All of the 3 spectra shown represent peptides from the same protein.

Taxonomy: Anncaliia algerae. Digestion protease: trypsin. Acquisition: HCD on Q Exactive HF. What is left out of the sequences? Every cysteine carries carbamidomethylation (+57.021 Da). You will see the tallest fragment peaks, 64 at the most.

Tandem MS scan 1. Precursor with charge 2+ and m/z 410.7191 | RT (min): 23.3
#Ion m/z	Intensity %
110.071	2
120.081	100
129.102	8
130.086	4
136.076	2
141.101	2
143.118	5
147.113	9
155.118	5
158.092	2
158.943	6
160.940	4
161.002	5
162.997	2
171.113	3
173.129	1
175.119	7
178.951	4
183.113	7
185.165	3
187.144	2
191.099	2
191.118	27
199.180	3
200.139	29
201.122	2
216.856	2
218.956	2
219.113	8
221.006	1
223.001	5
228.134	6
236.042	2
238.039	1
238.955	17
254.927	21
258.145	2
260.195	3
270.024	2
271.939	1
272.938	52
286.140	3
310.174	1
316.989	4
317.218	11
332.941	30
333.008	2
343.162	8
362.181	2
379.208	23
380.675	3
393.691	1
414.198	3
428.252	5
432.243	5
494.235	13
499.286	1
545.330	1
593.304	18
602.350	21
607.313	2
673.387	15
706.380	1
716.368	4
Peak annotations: y1 at 175.119; y3 at 379.208; y4 at 494.235; y5 at 593.304; b2 at 228.134; y1-17 at 158.092; y3-17 at 362.181; b3-17 at 310.174; a2 at 200.139; imm(F) at 120.081
Rank 1: NLVDGFR
Estimated confidence: fairly confident
Also possible: nothing close

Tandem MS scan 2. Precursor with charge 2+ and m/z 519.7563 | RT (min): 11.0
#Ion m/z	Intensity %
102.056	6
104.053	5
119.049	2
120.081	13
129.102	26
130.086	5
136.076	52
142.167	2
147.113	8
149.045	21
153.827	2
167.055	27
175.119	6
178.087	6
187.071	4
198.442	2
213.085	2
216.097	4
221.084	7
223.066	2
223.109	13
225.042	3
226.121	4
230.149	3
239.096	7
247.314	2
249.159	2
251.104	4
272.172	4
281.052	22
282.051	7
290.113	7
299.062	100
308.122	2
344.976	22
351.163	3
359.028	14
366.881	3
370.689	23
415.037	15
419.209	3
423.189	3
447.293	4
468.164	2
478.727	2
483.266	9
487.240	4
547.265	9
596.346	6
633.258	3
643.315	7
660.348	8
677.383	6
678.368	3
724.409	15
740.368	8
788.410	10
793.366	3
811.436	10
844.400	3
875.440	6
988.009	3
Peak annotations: y1 at 175.119; y2 at 272.172; y3 at 419.209; y4 at 547.265; y5 at 660.348; y7 at 788.410; y8 at 875.440; b2 at 251.104; b3 at 308.122; y4-64 at 483.266; y5-17 at 643.315; y7-64 at 724.409; y8-64 at 811.436; b3-18 at 290.113; a2 at 223.109; int SGA at 216.097; imm(M) at 104.053; imm(Y) at 136.076
Rank 1: YSGAIQM[Oxidation]PR
Estimated confidence: confident
Also possible: nothing close

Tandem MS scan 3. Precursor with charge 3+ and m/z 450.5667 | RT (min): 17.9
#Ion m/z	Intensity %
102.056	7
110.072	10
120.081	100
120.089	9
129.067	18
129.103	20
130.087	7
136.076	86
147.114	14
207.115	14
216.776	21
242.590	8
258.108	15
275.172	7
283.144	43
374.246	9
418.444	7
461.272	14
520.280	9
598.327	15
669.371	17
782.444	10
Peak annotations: y1 at 147.114; y3 at 275.172; y4 at 374.246; y5 at 461.272; y6 at 598.327; y7 at 669.371; y8 at 782.444; y11^2+ at 520.280; y1-18 at 129.103; y1-17 at 130.087; a2 at 283.144; int AG at 129.067; int AGE at 258.108; imm(E) at 102.056; imm(H) at 110.072; imm(F) at 120.081; imm(Y) at 136.076
Rank 1: FYAGEIAHSVGAK
Estimated confidence: confident
Also possible: nothing close

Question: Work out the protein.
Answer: 60S ribosomal protein L32 (H312_01300, A0A059F2R9).

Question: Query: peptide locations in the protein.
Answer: YSGAIQMPR (47-55), NLVDGFR (66-72), FYAGEIAHSVGAK (91-103).

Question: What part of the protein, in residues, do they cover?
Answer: 29 of its 132 residues (22%).